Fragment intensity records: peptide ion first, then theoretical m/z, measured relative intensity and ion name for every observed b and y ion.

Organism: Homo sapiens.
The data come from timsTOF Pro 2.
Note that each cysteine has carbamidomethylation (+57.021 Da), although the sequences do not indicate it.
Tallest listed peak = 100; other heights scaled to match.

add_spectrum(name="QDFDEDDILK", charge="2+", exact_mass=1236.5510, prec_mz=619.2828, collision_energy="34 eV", peak_list=[(244.093,100,"b(2)"),(260.197,63,"y(2)"),(373.281,41,"y(3)"),(391.161,51,"b(3)"),(488.308,11,"y(4)"),(603.335,68,"y(5)"),(635.231,27,"b(5)"),(732.377,52,"y(6)"),(847.404,76,"y(7)"),(865.285,10,"b(7)"),(994.473,21,"y(8)"),(1091.453,11,"b(9)"),(1109.500,23,"y(9)")])

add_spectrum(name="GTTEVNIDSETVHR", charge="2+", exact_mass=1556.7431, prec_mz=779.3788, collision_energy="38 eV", peak_list=[(312.178,74,"y(2)"),(389.167,82,"b(4)"),(488.235,69,"b(5)"),(512.294,53,"y(4)"),(602.278,79,"b(6)"),(641.337,14,"y(5)"),(715.362,53,"b(7)"),(728.369,36,"y(6)"),(830.389,56,"b(8)"),(843.396,100,"y(7)"),(956.480,14,"y(8)"),(1070.522,75,"y(9)"),(1169.591,15,"y(10)")])

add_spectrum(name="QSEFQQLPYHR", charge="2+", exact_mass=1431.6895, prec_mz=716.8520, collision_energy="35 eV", peak_list=[(312.178,65,"y(2)"),(345.140,27,"b(3)"),(475.241,58,"y(3)"),(492.209,56,"b(4)"),(572.294,100,"y(4)"),(620.267,58,"b(5)"),(685.378,53,"y(5)"),(748.326,14,"b(6)"),(813.437,53,"y(6)"),(861.410,31,"b(7)"),(941.495,48,"y(7)"),(958.463,13,"b(8)"),(1088.564,13,"y(8)"),(1304.638,37,"y(10)")])

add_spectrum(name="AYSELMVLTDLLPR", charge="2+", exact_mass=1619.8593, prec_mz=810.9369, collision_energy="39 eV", peak_list=[(235.108,23,"b(2)"),(272.172,26,"y(2)"),(451.182,100,"b(4)"),(564.266,23,"b(5)"),(613.367,95,"y(5)"),(695.307,49,"b(6)"),(714.414,53,"y(6)"),(827.499,28,"y(7)"),(926.567,23,"y(8)"),(1057.607,67,"y(9)")])

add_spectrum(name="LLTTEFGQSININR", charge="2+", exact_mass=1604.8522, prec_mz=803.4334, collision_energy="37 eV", peak_list=[(227.175,57,"b(2)"),(289.162,42,"y(2)"),(328.223,66,"b(3)"),(402.246,28,"y(3)"),(429.271,35,"b(4)"),(516.289,57,"y(4)"),(558.313,63,"b(5)"),(629.373,62,"y(5)"),(705.382,58,"b(6)"),(716.405,55,"y(6)"),(762.403,31,"b(7)"),(844.464,49,"y(7)"),(901.485,100,"y(8)"),(977.494,12,"b(9)"),(1048.553,27,"y(9)"),(1177.596,26,"y(10)")])

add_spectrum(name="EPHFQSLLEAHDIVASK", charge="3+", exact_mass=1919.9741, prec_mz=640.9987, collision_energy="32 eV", peak_list=[(305.182,49,"y(3)"),(517.334,62,"y(5)"),(541.269,76,"b(9)^2"),(541.796,22,"y(10)^2"),(632.361,91,"y(6)"),(726.321,24,"b(6)"),(769.420,100,"y(7)"),(779.417,64,"y(14)^2"),(847.947,53,"y(15)^2"),(969.500,98,"y(9)"),(1081.531,44,"b(9)")])

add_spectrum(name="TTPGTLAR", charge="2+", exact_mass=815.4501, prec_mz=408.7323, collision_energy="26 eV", peak_list=[(203.103,15,"b(2)"),(359.240,16,"y(3)"),(460.288,20,"y(4)"),(517.309,81,"y(5)"),(571.309,11,"b(6)"),(614.362,100,"y(6)"),(715.410,15,"y(7)")])